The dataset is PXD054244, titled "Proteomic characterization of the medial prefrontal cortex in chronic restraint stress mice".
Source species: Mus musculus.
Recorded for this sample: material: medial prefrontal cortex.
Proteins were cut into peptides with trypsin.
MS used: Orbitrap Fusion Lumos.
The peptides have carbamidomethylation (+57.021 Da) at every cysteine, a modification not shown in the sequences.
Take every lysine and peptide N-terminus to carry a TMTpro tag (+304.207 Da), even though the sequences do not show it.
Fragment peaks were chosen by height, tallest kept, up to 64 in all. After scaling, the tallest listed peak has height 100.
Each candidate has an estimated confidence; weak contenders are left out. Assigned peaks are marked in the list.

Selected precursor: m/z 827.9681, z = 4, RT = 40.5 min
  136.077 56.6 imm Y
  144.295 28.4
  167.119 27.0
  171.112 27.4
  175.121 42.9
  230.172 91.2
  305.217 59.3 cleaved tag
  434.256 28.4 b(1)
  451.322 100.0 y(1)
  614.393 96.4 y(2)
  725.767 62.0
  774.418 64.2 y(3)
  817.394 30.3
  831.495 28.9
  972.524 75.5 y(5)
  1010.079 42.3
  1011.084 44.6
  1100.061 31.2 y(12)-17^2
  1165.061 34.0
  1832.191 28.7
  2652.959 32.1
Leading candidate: EKNIYKEIENYPTCYK
Assignment confidence: 90%
Mods: only the fixed ones
Monoisotopic mass: 3307.8269 Da
Share of listed intensity explained: 50%
Bond coverage: 5 of 15
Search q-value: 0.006
Species: Mus musculus
Neutral mass: 3307.843 Da
Order not shown by the fragments: K2-Y11, P12-T13